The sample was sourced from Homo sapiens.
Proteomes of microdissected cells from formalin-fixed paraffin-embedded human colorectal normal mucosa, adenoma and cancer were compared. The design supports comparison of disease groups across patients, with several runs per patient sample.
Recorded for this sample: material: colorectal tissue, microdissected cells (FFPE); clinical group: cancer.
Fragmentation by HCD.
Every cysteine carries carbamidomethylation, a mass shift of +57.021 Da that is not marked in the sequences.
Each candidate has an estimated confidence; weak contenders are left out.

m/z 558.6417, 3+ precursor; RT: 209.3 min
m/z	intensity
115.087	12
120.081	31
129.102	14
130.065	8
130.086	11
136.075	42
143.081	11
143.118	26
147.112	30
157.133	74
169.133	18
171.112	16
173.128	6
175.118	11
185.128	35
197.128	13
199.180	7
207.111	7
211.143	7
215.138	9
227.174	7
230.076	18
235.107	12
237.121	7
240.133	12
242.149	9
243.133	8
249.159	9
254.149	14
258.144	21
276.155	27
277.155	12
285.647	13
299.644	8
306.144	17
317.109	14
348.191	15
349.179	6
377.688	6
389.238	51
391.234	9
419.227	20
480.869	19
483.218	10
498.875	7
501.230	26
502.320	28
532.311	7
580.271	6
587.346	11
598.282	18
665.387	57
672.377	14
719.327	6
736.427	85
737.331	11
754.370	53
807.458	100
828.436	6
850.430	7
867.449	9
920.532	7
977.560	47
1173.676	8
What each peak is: 115.087 internal AA-CO, 129.102 y1-H2O, 130.086 y1-NH3, 136.075 Imm-Y, 143.081 internal AA, 143.118 internal GL-CO, 147.112 y1, 157.133 a2, 169.133 internal PV-CO, 171.112 internal GL, 185.128 b2, 197.128 internal PV, 199.180 internal IL-CO, 207.111 internal AY-CO, 215.138 internal LE-CO, 227.174 internal IL, 230.076 internal ND, 235.107 internal AY, 242.149 internal GLA, 243.133 internal LE, 249.159 internal YI-CO, 254.149 internal PVG, 258.144 y2-H2O, 276.155 y2, 277.155 internal YI, 306.144 internal AAY, 317.109 internal NDS, 348.191 internal AYI, 389.238 y3, 419.227 internal LAAY, 483.218 b5-H2O, 501.230 b5, 502.320 y4, 580.271 b6-H2O, 587.346 y11²⁺, 598.282 b6, 665.387 y5, 736.427 y6, 754.370 b8, 807.458 y7, 850.430 b9-NH3, 867.449 b9, 977.560 y9, 1173.676 y11
Candidates, best first:
1) ALNDSPVGLAAYILEK: 99%
Chemical formula: C76H124N18O24; Precursor mass error: -0.2 ppm; Backbone bonds with an ion: 12 of 15; Protein: Epoxide hydrolase 1 (EPHX1, P07099); Location: 313-328; Measured neutral mass: 1672.903 Da